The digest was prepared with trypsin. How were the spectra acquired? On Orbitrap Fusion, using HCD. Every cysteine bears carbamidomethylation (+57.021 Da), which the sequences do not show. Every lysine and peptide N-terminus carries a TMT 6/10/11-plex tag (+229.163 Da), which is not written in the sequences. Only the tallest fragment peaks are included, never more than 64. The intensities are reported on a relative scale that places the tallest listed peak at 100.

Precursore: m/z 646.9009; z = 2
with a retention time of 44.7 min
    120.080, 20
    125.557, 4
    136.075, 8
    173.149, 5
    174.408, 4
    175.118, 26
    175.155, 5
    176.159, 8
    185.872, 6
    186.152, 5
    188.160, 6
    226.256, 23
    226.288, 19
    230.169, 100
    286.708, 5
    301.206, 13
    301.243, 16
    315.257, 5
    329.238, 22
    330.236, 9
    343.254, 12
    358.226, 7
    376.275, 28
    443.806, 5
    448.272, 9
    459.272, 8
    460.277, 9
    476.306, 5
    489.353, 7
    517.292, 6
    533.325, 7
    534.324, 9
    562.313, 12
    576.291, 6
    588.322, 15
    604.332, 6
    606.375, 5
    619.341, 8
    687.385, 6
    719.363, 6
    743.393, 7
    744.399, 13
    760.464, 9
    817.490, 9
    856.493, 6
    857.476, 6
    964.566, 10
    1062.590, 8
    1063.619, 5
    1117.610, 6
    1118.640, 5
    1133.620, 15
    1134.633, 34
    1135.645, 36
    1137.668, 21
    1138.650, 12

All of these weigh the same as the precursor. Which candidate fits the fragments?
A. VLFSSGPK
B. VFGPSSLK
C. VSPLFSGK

Answer: B, VFGPSSLK.

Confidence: 0.95
Annotated peaks:
m/z 376.275: y1
m/z 489.353: y2
m/z 760.464: y5
m/z 817.490: y6
m/z 964.566: y7
m/z 329.238: b1
m/z 476.306: b2
m/z 533.325: b3
m/z 301.243: a1
m/z 120.080: imm. F
m/z 230.169: intact tag